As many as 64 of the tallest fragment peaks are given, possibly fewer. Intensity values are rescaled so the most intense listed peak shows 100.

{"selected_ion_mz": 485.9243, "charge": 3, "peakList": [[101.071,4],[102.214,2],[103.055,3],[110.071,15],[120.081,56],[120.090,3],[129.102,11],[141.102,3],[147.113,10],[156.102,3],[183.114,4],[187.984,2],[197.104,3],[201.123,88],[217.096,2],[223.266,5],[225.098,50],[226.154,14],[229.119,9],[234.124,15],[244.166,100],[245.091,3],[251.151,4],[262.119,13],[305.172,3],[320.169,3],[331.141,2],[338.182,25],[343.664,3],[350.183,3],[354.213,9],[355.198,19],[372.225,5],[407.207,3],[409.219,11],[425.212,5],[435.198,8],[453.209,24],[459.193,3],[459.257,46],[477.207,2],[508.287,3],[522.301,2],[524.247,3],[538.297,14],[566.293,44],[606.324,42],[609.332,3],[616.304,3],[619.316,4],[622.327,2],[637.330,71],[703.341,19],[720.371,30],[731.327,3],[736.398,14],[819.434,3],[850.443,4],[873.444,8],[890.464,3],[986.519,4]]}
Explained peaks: y1 +K 147.11 | y2 +P 244.17 | y3 +Q 372.23 | y4 +S 459.26 | y5 +F 606.32 | y6 +N 720.37 | y7 +V 819.43 | b2 +DL 229.12 | b4 +SH 453.21 | b5 +L 566.29 | b6 +A 637.33 | b7 +V 736.40 | b8 +N 850.44 | y1-H2O 129.10 | y2-H2O 226.15 | y3-H2O 354.21 | y3-NH3 355.20 | y6-NH3 703.34 | y8-NH3 873.44 | b4-H2O 435.20 | b6-H2O 619.32 | a2 201.12 | a4 425.21 | a5 538.30 | a6 609.33 | int(SH-CO) 197.10 | int(SH) 225.10 | int(NF-CO) 234.12 | int(HL) 251.15 | int(NF) 262.12 | int(LSH-H2O) 320.17 | int(LSH) 338.18 | int(SHLA) 409.22 | int(NFSQ) 477.21 | imm(Q) 101.07 | imm(H) 110.07 | imm(F) 120.08
Top hit: DLSHLAVNFSQPK, 0.99
Mods: none
Elemental formula: C65H102N18O20
Calculated mass: 1454.7518 Da
Protein match: Large ribosomal subunit protein uL6 alpha-beta domain-containing protein (BJF96_g2285, A0A2J8ETP8)
Protein positions: 37-49
Order not fixed by the main ion series: D1-L2, S3-H4

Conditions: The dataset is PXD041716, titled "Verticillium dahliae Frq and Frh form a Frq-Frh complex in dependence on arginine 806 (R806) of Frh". The biological material was derived from Verticillium dahliae JR2. The sample: strain: JR2; material: mycelium; medium: simulated xylem medium; time: 2 days; extract: GFP pull-down eluate. Proteolytic enzyme: trypsin. Measurements were performed with Q Exactive HF as the instrument. Peaks come from MaxQuant's processed lists, in which most multiply charged fragments are given as 1+.